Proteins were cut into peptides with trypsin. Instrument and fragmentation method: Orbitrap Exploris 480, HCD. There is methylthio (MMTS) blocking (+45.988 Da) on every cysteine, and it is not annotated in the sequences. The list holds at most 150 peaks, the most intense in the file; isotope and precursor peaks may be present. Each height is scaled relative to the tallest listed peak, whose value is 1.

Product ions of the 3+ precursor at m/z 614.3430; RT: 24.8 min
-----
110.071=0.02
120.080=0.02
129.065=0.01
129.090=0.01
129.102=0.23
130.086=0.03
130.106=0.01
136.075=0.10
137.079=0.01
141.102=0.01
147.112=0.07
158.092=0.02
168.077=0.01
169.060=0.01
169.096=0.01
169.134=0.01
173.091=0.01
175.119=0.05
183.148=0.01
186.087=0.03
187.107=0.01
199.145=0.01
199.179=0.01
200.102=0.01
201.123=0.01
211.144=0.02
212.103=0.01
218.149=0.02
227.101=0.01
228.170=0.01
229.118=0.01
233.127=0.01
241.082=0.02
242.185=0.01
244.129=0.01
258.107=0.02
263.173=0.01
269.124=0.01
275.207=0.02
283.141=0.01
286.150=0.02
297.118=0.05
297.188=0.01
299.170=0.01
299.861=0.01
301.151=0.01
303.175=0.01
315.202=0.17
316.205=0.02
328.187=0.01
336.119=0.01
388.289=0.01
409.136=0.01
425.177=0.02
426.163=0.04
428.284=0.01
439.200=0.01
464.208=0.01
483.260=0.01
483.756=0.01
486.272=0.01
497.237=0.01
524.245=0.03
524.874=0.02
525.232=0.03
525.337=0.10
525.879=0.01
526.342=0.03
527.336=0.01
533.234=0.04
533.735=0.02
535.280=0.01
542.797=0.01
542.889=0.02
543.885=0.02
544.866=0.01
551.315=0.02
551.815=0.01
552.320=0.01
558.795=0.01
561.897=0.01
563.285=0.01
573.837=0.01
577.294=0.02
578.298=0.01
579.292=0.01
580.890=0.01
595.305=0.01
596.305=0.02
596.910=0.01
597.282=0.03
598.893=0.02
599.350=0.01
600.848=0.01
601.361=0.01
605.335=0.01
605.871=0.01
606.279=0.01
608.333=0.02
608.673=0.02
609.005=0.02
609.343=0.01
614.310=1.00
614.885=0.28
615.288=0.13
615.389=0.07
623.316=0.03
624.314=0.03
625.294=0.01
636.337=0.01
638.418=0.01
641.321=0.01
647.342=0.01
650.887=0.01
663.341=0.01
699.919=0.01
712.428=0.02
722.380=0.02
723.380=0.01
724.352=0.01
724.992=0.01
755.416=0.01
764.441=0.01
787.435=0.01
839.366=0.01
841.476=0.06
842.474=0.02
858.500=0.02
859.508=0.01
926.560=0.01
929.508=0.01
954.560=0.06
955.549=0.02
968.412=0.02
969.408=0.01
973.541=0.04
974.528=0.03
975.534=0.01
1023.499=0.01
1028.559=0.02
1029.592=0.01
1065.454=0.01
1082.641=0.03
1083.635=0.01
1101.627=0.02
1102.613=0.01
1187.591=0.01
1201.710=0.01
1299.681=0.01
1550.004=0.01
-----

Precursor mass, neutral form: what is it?
Evaluating 3 × (m/z − 1.00728) gives 1840.007 Da.

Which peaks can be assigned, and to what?
- 147.112: y1
- 218.149: y2
- 315.202: y3
- 428.284: y4
- 525.337: y5
- 263.173: y5²⁺
- 638.418: y6
- 858.500: y8
- 973.541: y9
- 1101.627: y10
- 551.315: y10²⁺
- 600.848: y11²⁺
- 699.919: y13²⁺
- 764.441: y14²⁺
- 186.087: b2
- 641.321: b6
- 129.102: y1-H2O
- 130.086: y1-NH3
- 201.123: y2-NH3
- 841.476: y8-NH3
- 542.797: y10-NH3²⁺
- 168.077: b2-H2O
- 169.060: b2-NH3
- 297.118: b3-NH3
- 425.177: b4-H2O
- 426.163: b4-NH3
- 524.245: b5-H2O
- 525.232: b5-NH3
- 623.316: b6-H2O
- 722.380: b7-H2O
- 483.260: b9-H2O²⁺
- 1023.499: b10-NH3
- 158.092: a2
- 286.150: a3
- 608.333: prec-H2O³⁺
- 141.102: int(PA-CO)
- 169.096: int(PA)
- 183.148: int(IP-CO)
- 199.145: int(VV)
- 211.144: int(IP)
- 228.170: int(VK)
- 229.118: int(EV)
- 244.129: int(KD)
- 258.107: int(QE)
- 301.151: int(KDG)
- 328.187: int(EVV)
- 336.119: int(DGY)
- 136.075: immonium Y
- 130.106: y1-H2O 13C
- 137.079: immonium Y 13C
- 316.205: y3 13C
- 526.342: y5 13C
- 551.815: y10²⁺ 13C
- 552.320: y10²⁺ 13C2
- 608.673: prec-H2O³⁺ 13C
- 609.005: prec-H2O³⁺ 13C2
- 609.343: prec-H2O³⁺ 13C3
- 723.380: b7-H2O 13C
- 842.474: y8-NH3 13C
- 859.508: y8 13C

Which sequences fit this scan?
QGQEVVVKDGYIPLPAK, probability 0.99